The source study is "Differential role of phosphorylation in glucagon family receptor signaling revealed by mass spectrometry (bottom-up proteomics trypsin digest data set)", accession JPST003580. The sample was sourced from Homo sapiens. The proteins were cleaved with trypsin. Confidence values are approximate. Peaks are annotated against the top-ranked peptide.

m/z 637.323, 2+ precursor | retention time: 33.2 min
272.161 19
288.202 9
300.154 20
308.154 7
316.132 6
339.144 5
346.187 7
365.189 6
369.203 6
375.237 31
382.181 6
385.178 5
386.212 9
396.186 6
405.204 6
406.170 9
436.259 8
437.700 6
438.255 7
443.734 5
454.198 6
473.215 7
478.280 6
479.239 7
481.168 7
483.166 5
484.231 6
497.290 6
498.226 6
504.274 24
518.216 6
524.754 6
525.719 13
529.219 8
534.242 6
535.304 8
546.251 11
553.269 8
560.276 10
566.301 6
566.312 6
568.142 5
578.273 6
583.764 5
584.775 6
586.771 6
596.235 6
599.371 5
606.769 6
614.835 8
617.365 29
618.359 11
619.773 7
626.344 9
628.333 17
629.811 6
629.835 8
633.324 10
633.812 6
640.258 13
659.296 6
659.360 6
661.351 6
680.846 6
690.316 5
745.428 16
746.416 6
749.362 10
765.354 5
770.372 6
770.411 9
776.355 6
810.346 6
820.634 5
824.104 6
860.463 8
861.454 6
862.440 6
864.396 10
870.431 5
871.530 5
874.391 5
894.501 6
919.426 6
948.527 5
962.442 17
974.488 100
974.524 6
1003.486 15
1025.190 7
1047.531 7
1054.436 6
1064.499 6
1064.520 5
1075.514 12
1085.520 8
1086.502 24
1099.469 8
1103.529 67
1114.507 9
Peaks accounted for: 974.49 [y8], 1103.53 [y9], 375.24 [y3], 617.37 [y5], 504.27 [y4], 1086.50 [y9-NH3], 300.15 [b2], 272.16 [a2], 745.43 [y6], 640.26 [b5-NH3], 288.20 [y2], 1085.52 [y9-H2O], 529.22 [b4], 860.46 [y7], 479.24 [y8-NH3++], 770.37 [b6], 396.19 [b3-H2O]
Top hit: [+57.0215]-LENDQIESLR (prob. 75%) or something else (prob. 25%)
Observed mass: 1272.631 Da